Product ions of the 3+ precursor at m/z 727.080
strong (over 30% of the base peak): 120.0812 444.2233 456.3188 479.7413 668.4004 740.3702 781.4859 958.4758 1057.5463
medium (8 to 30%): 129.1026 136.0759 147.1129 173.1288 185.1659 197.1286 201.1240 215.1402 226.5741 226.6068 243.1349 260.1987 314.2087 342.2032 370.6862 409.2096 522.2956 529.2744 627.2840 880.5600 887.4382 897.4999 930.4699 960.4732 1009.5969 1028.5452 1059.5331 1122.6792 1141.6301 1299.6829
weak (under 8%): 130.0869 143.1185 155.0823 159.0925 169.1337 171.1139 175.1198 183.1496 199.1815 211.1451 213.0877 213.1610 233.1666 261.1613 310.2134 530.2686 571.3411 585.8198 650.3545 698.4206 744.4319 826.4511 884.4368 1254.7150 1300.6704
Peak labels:
immonium F	120.0812
y_1-18	129.1026
y_1-17	130.0869
internal AV-28	143.1185
y_1	147.1129
internal PG	155.0823
internal PV-28	169.1337
internal AV	171.1139
internal IP-28	183.1496
internal VI-28	185.1659
internal PV	197.1286
internal IP	211.1451
internal PD	213.0877
internal VI	213.1610
internal IE-28	215.1402
internal LF-28	233.1666
internal IE	243.1349
y_2	260.1987
internal LF	261.1613
internal VIP	310.2134
internal VIE	342.2032
b_8(2+)	370.6862
internal PDPV	409.2096
b_9(2+)	444.2233
y_4	456.3188
b_10(2+)	479.7413
internal PDPVL	522.2956
b_11(2+)	529.2744
y_5	571.3411
b_12(2+)	585.8198
b_7	627.2840
y_6	668.4004
b_8	740.3702
y_7	781.4859
y_8	880.5600
b_9	887.4382
b_10	958.4758
y_9	1009.5969
b_11	1057.5463
y_10	1122.6792
b_13	1299.6829
Rank 1: RGGSPGDLFAVIEVIPDPVLK (very strong, 99%)
Molecular formula: C100H163N25O29
Calculated monoisotopic mass: 2178.2049 Da
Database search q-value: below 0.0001

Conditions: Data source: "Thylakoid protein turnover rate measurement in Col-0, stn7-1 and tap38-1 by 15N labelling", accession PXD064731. Organism(s): Arabidopsis thaliana. Sample details: strain: Col-0; genotype: wild type; treatment: 15N metabolic labelling. Proteins were digested with trypsin. The measurements used Orbitrap Exploris 240 as the mass spectrometer and HCD for fragmentation.